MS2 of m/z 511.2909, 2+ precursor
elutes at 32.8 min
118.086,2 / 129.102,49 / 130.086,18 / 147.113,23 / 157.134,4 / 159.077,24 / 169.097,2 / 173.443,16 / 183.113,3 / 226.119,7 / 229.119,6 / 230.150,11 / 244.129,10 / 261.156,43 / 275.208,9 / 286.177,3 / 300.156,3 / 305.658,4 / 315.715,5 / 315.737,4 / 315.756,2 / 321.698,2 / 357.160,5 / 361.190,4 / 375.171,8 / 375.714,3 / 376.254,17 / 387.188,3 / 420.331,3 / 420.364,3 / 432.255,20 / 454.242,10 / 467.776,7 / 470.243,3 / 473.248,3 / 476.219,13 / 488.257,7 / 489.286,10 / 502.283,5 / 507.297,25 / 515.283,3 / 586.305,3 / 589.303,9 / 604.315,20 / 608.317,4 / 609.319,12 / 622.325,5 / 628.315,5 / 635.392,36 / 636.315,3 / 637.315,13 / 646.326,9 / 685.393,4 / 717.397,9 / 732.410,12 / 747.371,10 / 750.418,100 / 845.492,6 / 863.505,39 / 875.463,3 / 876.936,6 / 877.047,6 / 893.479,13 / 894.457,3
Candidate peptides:
- SAIDKMTKK 0.99
PTMs: none
Molecular formula: C43H80N12O14S
Theoretical neutral mass: 1020.5638 Da
Precursor error: +3.4 ppm
Taxon: Homo sapiens
Neutral mass: 1020.567 Da
Order not fixed by the main ion series: none
Peak assignments:
- y1, 147.113
- y2, 275.208
- y3, 376.254
- y4, 507.297
- y5, 635.392
- y6, 750.418
- y6++, 375.714
- y7, 863.505
- y7++, 432.255
- y8++, 467.776
- b2, 159.077
- b4, 387.188
- b5, 515.283
- b6, 646.326
- b7, 747.371
- b8, 875.463
- y1-H2O, 129.102
- y1-NH3, 130.086
- y4-H2O, 489.286
- y6-H2O, 732.410
- y7-H2O, 845.492
- b6-H2O, 628.315
- prec-H2O++, 502.283
- int(ID), 229.119
- int(TK), 230.150
- int(DK), 244.129
- int(AID), 300.156
- int(KMT), 361.190
- int(DKM), 375.171
- int(DKMT), 476.219
- int(IDKM), 488.257

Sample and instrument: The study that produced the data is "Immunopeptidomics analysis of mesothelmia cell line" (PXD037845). This one is from Homo sapiens. Prep note: protease digestion skipped. Tandem mass spectra were obtained on Orbitrap Fusion.